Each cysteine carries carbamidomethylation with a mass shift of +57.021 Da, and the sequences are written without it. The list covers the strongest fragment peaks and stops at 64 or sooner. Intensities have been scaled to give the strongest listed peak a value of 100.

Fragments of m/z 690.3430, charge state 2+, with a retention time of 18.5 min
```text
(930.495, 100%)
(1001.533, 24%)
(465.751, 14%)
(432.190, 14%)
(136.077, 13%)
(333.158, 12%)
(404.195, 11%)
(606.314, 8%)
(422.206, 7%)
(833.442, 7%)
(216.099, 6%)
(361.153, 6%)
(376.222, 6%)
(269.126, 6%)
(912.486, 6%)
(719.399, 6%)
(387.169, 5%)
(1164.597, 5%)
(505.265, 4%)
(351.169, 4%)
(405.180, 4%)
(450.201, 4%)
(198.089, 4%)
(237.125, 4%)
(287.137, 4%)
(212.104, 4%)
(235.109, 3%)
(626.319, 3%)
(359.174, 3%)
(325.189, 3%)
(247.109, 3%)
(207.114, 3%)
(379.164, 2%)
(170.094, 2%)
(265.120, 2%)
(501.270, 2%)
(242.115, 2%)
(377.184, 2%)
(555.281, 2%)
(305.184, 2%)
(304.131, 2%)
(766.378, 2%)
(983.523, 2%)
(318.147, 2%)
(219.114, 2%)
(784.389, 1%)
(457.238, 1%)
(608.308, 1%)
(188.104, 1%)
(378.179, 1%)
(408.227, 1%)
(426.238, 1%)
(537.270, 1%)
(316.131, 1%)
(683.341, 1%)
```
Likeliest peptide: GGTYAPNLTEAGTK
Estimated probability: 99%
Mods: none; Chemical formula: C59H94N16O22; Theoretical neutral mass: 1378.6729 Da; Intensity explained: 80%; Bond coverage: 9 of 13; Precursor neutral mass: 1378.671 Da
Annotation:
mz,ion
136.077,Y immonium
188.104,a_3+
198.089,b_3-H2O+
207.114,internal YA-CO
212.104,internal PN
216.099,b_3+
235.109,internal YA
237.125,internal TY-CO
247.109,internal TY-H2O
265.120,internal TY
305.184,y_3+
325.189,internal PNL
351.169,a_4+
361.153,b_4-H2O+
376.222,y_4+
379.164,b_4+
422.206,a_5+
426.238,internal PNLT
432.190,b_5-H2O+
450.201,b_5+
457.238,y_9-NH3++
465.751,y_9++
501.270,y_10++
505.265,y_5+
555.281,internal PNLTE
606.314,y_6+
626.319,internal PNLTEA
719.399,y_7+
833.442,y_8+
912.486,y_9-H2O+
930.495,y_9+
983.523,y_10-H2O+
1001.533,y_10+
1164.597,y_11+

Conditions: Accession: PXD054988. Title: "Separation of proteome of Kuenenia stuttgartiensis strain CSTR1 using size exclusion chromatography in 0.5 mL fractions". This one is from Candidatus Kuenenia stuttgartensis. Experimental condition: run type: fraction series; strain: CSTR1; material: cell extract; extract: size exclusion fraction F3 (0.5 mL); fraction: F3. The peptides result from digestion with trypsin. Instrument and fragmentation method: Orbitrap Fusion, HCD.